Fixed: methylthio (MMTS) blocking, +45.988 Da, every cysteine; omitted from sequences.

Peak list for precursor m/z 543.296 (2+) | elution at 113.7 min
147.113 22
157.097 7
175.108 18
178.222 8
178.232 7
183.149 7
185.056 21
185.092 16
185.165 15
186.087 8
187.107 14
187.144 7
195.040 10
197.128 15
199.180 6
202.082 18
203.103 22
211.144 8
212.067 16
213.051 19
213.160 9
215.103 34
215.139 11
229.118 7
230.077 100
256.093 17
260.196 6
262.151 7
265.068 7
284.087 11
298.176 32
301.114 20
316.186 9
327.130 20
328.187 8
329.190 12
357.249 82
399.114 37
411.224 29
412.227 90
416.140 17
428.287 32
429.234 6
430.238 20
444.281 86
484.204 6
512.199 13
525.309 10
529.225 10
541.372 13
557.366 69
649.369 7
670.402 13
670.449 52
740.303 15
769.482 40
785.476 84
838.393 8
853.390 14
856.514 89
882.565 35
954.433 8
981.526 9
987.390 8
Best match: DNADLLSPLK
Confidence in the match: almost certain
PTMs: none
Matched intensity: 57%
Bond coverage: 8 of 9
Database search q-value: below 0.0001
Protein match: Histone-lysine N-methyltransferase SETD5 (Setd5, Q5XJV7)
Protein's organism: Mus musculus
Precursor neutral mass: 1084.577 Da
Peak assignments: 147.113 is y1, 157.097 is int(SP-CO), 183.149 is int(PL-CO), 185.092 is int(SP), 186.087 is int(NA), 202.082 is a2, 211.144 is int(PL), 212.067 is b2-H2O, 213.051 is b2-NH3, 229.118 is int(DL), 230.077 is b2, 260.196 is y2, 284.087 is b3-NH3, 298.176 is int(LSP), 301.114 is b3, 357.249 is y3, 399.114 is b4-NH3, 416.140 is b4, 429.234 is int(DLLS), 444.281 is y4, 512.199 is b5-NH3, 529.225 is b5, 557.366 is y5, 670.449 is y6, 785.476 is y7, 856.514 is y8
Looks chimeric with: TTLVELPIAK (2+, m/z 542.83): 203.103 is b2, 316.186 is b3, 428.287 is y4, 541.372 is y5, 769.482 is y7, 882.565 is y8

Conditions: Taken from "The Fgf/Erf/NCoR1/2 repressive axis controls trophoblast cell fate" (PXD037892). Organism: Mus musculus. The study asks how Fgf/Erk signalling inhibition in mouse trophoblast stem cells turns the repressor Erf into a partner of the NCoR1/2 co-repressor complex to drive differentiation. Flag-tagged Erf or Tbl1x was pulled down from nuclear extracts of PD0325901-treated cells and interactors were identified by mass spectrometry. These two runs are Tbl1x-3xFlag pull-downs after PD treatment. Conditions of this sample: strain: TSGFP trophoblast stem cell line; material: trophoblast stem cells; genotype: Tbl1x-3xFlag overexpression; treatment: PD0325901; dose: 3 µM; extract: anti-FLAG co-immunoprecipitation of nuclear extract, on-bead digest; method: Orbitrap Fusion Lumos. Cleavage enzyme: trypsin. Method used for fragmentation: HCD.